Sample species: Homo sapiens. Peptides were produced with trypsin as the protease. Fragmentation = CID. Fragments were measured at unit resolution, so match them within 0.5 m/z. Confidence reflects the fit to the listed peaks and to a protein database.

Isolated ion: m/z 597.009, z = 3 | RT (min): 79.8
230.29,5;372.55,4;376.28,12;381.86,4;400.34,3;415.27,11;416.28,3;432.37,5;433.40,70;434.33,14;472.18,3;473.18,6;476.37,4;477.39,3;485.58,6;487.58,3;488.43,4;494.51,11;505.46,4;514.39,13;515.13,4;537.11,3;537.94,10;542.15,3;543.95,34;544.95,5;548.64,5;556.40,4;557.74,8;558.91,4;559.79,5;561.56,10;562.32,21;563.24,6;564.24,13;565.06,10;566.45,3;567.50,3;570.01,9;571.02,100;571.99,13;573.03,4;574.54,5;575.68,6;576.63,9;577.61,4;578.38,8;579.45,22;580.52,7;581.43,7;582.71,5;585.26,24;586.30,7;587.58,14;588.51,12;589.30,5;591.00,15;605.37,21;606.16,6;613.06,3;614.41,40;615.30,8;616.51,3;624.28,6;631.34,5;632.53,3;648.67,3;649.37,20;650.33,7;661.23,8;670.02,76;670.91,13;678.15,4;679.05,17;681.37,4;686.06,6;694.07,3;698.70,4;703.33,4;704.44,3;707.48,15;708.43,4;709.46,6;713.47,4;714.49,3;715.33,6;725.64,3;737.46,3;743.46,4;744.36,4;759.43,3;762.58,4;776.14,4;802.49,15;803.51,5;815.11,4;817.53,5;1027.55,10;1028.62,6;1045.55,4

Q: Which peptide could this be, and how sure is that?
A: (tmt)-AVLSDSPQLSEGK(tmt) 99%

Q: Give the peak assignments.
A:
| m/z | ion |
|---|---|
| 376.28 | y(1)+ |
| 400.34 | b(2)+ |
| 415.27 | y(2)-H2O+ |
| 433.40 | y(2)+ |
| 434.33 | y(2)+ isotope |
| 494.51 | y(7)++ |
| 514.39 | b(8)++ |
| 537.94 | y(8)++ |
| 562.32 | y(3)+ |
| 563.24 | y(3)+ isotope |
| 571.02 | b(9)++ |
| 591.00 | parent-H2O+++ |
| 605.37 | b(10)-H2O++ |
| 614.41 | b(10)++ |
| 631.34 | y(4)-H2O+ |
| 649.37 | y(4)+ |
| 650.33 | y(4)+ isotope |
| 670.02 | b(11)-H2O++ |
| 679.05 | b(11)++ |
| 707.48 | b(12)++ |
| 715.33 | b(5)+ |
| 802.49 | b(6)+ |
| 803.51 | b(6)+ isotope |
| 1027.55 | b(8)+ |
| 1028.62 | b(8)+ isotope |

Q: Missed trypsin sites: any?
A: None present.

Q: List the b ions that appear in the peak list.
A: b2, b5, b6, b8, b9, b10, b11 and b12.

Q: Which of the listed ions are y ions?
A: y1, y2, y3, y4, y7 and y8.